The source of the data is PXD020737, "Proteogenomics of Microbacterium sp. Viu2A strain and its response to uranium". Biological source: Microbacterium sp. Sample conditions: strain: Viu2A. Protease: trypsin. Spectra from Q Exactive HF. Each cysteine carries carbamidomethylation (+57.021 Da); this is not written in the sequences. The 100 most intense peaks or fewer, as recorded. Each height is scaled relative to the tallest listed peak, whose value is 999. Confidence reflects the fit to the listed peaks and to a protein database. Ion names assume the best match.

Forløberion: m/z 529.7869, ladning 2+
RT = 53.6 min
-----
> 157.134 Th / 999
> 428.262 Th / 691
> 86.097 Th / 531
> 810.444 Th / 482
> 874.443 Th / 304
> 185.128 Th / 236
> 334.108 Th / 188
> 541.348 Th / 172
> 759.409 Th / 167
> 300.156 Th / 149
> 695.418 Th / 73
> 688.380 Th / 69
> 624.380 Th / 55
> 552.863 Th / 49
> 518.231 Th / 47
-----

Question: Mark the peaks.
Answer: 86.097 immonium L/I, 157.134 a2, 185.128 b2, 300.156 b3, 334.108 DAM(ox) internal, 428.262 y4, 518.231 b5, 541.348 y5, 624.380 y6-CH4SO, 688.380 y6, 695.418 y7-CH4SO, 759.409 y7, 810.444 y8-CH4SO, 874.443 y8

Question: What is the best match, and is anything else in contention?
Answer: AIDAM(ox)IPVGR (99%)

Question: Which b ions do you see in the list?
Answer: b2, b3 and b5.

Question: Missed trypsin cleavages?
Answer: No missed cleavages.